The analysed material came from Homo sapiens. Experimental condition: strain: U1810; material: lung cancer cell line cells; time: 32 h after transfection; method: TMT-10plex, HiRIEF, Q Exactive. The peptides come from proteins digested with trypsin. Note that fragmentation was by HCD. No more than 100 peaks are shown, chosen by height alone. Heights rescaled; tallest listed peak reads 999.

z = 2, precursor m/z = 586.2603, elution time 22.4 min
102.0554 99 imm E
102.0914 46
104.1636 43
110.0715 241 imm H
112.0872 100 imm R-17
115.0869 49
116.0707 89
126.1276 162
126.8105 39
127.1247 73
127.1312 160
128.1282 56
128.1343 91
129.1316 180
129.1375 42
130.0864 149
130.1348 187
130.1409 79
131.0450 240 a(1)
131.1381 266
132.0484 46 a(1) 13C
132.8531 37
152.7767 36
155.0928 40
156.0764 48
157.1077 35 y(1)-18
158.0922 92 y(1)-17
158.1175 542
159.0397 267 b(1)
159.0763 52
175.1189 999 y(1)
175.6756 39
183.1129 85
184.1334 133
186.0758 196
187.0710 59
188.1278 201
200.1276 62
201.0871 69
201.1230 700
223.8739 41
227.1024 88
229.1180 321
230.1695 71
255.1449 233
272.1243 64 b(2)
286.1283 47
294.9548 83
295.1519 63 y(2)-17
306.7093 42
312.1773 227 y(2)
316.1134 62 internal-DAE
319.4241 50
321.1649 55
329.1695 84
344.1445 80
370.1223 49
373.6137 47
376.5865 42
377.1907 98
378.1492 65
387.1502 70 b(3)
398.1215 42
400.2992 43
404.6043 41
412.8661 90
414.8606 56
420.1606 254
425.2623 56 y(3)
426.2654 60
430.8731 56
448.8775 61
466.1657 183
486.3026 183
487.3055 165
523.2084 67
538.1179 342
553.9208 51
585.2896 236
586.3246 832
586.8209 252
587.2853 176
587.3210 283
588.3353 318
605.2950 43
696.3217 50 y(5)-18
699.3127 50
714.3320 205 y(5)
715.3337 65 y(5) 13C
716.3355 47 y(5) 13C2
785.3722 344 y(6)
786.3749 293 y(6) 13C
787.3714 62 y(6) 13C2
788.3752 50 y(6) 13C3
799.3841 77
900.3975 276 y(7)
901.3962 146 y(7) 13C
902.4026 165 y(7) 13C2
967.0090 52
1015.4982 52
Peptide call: (+43.01)-DLDAEC(+57.02)LHR
Estimated probability: 99%
Mods: carbamylation on the N-terminus and carbamidomethylation on C6; Elemental formula: C46H74N16O18S; Calculated mass: 1170.5088 Da; Error: -2.3 ppm; Matched intensity: 31%; Bond coverage: 7 of 8; Source protein: Keratin, type II cytoskeletal 80 (KRT80, Q6KB66); Location: 191-199; Protein's organism: Homo sapiens